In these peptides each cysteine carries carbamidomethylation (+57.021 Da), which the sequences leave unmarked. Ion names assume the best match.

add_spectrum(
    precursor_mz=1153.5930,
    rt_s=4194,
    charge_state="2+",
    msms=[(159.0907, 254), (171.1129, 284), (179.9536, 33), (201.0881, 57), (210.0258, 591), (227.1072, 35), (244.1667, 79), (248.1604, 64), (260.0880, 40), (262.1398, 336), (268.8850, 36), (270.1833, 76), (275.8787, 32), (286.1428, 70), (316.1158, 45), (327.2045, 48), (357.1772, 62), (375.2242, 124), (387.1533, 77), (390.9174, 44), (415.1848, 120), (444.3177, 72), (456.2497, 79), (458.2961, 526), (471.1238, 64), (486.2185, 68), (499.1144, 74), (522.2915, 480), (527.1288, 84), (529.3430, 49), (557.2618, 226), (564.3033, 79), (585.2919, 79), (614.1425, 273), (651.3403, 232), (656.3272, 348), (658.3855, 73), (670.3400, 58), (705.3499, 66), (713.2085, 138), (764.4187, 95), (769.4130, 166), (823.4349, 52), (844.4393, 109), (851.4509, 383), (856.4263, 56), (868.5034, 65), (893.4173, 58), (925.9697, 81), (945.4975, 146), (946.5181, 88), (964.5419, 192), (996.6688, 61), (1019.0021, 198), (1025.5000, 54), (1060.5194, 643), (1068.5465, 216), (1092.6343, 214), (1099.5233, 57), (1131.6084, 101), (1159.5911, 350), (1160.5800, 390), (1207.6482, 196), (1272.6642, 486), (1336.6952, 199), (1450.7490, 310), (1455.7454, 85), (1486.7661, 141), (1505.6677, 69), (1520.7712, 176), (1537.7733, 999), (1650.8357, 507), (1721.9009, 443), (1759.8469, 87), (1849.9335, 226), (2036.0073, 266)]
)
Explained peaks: 171.11 b2; 201.09 internal EA; 262.14 y2; 270.18 b3; 316.12 internal GEE; 327.20 b4; 375.22 y3; 387.15 internal GEEA; 415.18 internal VGEE; 456.25 b5; 522.29 y4; 585.29 b6; 651.34 y5; 656.33 b7; 764.42 y6; 769.41 b8; 851.45 y7; 856.43 b9; 925.97 y16 2+; 946.52 y8-H2O; 964.54 y8; 1019.00 y18 2+; 1068.55 y19 2+; 1092.63 y9; 1099.52 b11; 1207.65 y10; 1336.70 y11; 1450.75 y12; 1455.75 b14; 1520.77 y13-NH3; 1537.77 y13; 1650.84 y14; 1721.90 y15
Top hit: AVVGEEALSNEDKLSLEFLDK - confident, 99%
Modified residues: none; Error: +1.1 ppm; Explained intensity: 52%; Bonds covered: 18 of 20; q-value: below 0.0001; Source protein: Vacuolar proton pump subunit B (SMACR_06242, A0A8S8ZRD6); Protein positions: 412-432; Precursor neutral mass: 2305.171 Da; Residues whose order the peaks leave open: A1-V2, D20-K21

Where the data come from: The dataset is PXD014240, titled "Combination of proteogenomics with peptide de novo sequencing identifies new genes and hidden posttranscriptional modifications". The sample is from Sordaria macrospora. Experimental condition: strain: R19027 (wild type); genotype: wild type; genome: PRJNA391581; material: mycelium; time: 7 days; medium: BMM liquid medium; method: trypsin digestion, pH 8. Protease used: trypsin.